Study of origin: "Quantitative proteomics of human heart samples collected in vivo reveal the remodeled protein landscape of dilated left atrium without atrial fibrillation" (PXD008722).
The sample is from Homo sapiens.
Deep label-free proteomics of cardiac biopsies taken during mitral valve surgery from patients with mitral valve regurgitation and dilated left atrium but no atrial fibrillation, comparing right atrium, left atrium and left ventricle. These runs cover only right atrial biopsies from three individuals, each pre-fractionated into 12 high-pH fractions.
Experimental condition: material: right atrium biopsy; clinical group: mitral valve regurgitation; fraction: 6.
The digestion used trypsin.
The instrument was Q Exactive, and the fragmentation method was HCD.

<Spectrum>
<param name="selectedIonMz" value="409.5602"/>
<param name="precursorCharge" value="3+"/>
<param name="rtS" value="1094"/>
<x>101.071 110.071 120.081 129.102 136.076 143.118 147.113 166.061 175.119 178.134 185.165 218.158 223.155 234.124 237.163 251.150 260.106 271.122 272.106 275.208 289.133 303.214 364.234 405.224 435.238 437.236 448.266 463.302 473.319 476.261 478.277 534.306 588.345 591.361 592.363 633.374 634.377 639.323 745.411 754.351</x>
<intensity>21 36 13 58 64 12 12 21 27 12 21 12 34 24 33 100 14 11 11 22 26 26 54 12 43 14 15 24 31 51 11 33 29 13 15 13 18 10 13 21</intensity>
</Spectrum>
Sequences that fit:
  TRFAYDGLKR 99%
PTMs: none | Error: +1.6 ppm | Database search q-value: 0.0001 | Protein: NADH-ubiquinone oxidoreductase 75 kDa subunit, mitochondrial (NDUFS1, P28331) | Location: 290-299 | Neutral mass: 1225.659 Da | Residues the ladder does not order: T1-F3, G7-L8
Matched peaks:
m/z 175.119: y1
m/z 303.214: y2
m/z 473.319: y4
m/z 237.163: y4++
m/z 588.345: y5
m/z 405.224: b3
m/z 476.261: b4
m/z 639.323: b5
m/z 754.351: b6
m/z 448.266: a4
m/z 120.081: imm F
m/z 136.076: imm Y
Probable second peptide in the scan: LHIVQVVC[Carbamidomethyl]KK, charge 3, m/z 408.58; its peaks: y1 147.113, b2 251.150, y2 275.208, b3 364.234, y3 435.238, b4 463.302, y4 534.306, b5 591.361, y5 633.374